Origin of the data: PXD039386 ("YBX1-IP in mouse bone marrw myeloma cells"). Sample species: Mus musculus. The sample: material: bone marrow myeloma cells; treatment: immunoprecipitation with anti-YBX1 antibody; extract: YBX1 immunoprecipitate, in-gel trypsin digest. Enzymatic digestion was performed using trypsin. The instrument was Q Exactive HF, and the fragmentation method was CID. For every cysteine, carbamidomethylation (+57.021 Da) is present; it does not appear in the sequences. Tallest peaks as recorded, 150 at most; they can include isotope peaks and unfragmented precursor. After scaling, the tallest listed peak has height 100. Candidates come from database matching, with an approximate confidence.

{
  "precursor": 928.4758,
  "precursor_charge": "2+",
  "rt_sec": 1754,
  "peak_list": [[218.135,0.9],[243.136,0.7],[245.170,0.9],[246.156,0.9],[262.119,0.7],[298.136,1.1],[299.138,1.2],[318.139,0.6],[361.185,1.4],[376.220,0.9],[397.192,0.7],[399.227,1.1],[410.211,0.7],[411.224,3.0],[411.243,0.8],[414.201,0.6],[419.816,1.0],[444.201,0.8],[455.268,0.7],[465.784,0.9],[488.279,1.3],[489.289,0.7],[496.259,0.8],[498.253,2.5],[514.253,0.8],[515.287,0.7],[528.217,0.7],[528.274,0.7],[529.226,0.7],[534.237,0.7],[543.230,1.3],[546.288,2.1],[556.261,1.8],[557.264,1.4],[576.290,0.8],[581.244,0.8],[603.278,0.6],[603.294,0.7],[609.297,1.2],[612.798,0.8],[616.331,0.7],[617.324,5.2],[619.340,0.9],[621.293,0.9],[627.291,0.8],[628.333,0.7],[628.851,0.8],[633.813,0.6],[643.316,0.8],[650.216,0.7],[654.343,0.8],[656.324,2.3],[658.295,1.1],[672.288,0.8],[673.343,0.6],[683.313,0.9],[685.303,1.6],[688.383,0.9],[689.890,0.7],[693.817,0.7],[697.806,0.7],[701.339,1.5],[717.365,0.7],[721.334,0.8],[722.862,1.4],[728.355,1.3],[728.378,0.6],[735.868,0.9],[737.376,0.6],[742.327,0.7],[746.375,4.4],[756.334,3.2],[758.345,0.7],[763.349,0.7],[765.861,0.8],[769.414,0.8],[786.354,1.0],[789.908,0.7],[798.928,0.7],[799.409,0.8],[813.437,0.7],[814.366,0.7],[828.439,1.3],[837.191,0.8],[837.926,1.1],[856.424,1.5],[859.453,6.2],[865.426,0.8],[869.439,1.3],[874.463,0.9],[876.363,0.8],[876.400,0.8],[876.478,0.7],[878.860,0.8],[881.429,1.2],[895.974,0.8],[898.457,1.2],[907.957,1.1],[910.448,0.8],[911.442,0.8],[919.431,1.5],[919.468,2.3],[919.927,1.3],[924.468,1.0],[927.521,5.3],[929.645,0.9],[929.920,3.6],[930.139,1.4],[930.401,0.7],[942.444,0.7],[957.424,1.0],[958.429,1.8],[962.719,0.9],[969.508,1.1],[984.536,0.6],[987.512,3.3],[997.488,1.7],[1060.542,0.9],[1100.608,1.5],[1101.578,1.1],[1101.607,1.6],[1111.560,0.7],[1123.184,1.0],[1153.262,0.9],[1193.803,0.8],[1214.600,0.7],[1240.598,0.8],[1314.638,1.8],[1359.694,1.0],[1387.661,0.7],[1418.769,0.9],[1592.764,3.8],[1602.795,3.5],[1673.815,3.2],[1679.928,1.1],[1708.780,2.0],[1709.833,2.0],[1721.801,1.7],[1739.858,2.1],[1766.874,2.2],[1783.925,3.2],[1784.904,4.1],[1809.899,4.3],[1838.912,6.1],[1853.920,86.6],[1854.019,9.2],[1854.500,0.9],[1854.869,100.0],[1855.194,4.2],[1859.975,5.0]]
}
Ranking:
#1 APELSEEIQLEAVDNAK (0.99)
Mods: none
Mass error: +8.6 ppm
Share of listed intensity explained: 13%
Bonds covered: 12 of 16
Source protein: Chromosome alignment-maintaining phosphoprotein 1 (Champ1, Q8K327)
Residues whose order the peaks leave open: P2-E3, V13-A16
Fragment annotation: y8 859.453, y6 617.324, y7 746.375, y16 1784.904, y9 987.512, b7 756.334, b4 411.224, b5 498.253, precursor-H2O++ 919.468, y16-H2O 1766.874, y5 546.288, b16 1709.833, b9 997.488, y10 isotope 1101.607, y10 1100.608, y7-H2O 728.355, b8 869.439, b6-H2O 609.297, b3 298.136, y9-H2O 969.508, b6 627.291, y5-H2O 528.274